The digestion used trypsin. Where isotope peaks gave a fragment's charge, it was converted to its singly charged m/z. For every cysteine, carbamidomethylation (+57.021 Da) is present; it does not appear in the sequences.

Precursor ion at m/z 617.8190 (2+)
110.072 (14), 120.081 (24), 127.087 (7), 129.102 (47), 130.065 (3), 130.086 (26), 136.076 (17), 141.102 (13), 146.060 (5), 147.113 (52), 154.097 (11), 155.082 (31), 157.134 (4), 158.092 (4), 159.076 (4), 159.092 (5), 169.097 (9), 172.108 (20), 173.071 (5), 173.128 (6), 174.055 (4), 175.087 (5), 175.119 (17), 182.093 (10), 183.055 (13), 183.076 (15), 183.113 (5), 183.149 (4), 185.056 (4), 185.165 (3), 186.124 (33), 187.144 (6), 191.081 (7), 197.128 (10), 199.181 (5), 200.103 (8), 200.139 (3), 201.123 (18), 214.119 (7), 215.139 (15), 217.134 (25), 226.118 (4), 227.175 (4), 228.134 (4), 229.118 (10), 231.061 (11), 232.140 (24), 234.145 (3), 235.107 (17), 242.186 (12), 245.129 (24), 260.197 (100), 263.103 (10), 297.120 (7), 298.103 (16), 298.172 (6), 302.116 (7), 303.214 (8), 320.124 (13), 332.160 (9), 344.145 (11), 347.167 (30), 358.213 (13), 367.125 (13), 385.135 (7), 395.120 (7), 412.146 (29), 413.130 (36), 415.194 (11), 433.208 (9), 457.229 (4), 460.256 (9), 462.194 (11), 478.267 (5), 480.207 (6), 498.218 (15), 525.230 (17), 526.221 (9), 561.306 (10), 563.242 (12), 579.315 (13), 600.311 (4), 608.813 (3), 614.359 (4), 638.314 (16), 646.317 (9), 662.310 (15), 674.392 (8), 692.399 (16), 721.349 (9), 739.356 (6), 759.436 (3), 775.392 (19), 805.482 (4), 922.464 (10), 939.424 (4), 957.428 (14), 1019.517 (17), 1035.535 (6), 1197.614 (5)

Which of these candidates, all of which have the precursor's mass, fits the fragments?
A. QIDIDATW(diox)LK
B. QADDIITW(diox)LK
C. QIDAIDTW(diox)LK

The answer is B. Matched b and y ion counts: 4 for A, 8 for B and 4 for C.

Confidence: high, 90%
Interpreted peaks:
m/z 129.102: y1-H2O
m/z 130.086: y1-NH3
m/z 147.113: y1
m/z 159.092: imm W
m/z 172.108: a2
m/z 182.093: b2-H2O
m/z 183.076: b2-NH3
m/z 200.103: b2
m/z 242.186: y2-H2O
m/z 260.197: y2
m/z 297.120: b3-H2O
m/z 298.103: b3-NH3
m/z 344.145: internal DDI
m/z 412.146: b4-H2O
m/z 413.130: b4-NH3
m/z 433.208: internal ITW(diox)
m/z 457.229: internal DDII
m/z 460.256: y3-H2O
m/z 478.267: y3
m/z 525.230: b5-H2O
m/z 561.306: y4-H2O
m/z 579.315: y4
m/z 608.813: precursor-H2O++
m/z 638.314: b6-H2O
m/z 674.392: y5-H2O
m/z 692.399: y5
m/z 739.356: b7-H2O
m/z 805.482: y6
m/z 957.428: b8-H2O
m/z 1035.535: y8